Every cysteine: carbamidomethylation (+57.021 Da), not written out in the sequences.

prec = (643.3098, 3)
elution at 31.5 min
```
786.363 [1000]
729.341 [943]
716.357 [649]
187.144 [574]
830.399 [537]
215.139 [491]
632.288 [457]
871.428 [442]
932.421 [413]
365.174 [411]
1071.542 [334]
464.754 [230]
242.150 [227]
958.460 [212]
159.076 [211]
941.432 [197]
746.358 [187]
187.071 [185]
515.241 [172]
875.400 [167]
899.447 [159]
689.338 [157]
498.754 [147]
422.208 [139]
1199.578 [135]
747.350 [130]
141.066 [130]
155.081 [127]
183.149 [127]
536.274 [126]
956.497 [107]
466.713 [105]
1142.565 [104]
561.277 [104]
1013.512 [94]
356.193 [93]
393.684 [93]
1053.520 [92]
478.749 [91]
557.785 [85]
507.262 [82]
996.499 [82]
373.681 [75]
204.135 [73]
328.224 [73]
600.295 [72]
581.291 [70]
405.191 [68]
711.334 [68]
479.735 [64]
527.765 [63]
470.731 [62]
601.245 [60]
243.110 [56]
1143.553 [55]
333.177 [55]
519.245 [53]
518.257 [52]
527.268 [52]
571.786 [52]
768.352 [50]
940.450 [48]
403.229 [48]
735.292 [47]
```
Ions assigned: 204.135 is y(2) +GK, 333.177 is y(3) +E, 519.245 is y(5) +GE, 632.288 is y(6) +P[+15.9949], 729.341 is y(7) +P, 365.174 is y(7)^2, 786.363 is y(8) +G, 393.684 is y(8)^2, 899.447 is y(9) +I, 996.499 is y(10) +P, 498.754 is y(10)^2, 1053.520 is y(11) +G, 527.268 is y(11)^2, 871.428 is y(18)^2, 581.291 is y(18)^3, 187.071 is b(2) +GE, 875.400 is b(9), 932.421 is b(10) +G, 466.713 is b(10)^2, 515.241 is b(11)^2 +P, 1142.565 is b(12) +I, 571.786 is b(12)^2, 1199.578 is b(13) +G, 600.295 is b(13)^2, 711.334 is y(7)-H2O, 768.352 is y(8)-H2O, 518.257 is y(11)-H2O^2, 159.076 is a(2), 155.081 is int(GP), 405.191 is int(P[+15.9949]GPH), 561.277 is int(P[+15.9949]GPHGV), 527.765 is y(11)^2 13C
Candidates:
1) GEP[+15.9949]GPHGVQGPIGPP[+15.9949]GEEGK (leaning, 70%)

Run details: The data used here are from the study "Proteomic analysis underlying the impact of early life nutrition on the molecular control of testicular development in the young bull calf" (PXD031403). Organism: Bos taurus. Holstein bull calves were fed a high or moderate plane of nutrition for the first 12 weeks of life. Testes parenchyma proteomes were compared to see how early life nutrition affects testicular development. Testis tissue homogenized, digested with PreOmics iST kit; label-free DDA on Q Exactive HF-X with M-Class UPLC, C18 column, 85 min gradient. The digest was prepared with trypsin. Which fragmentation method? HCD.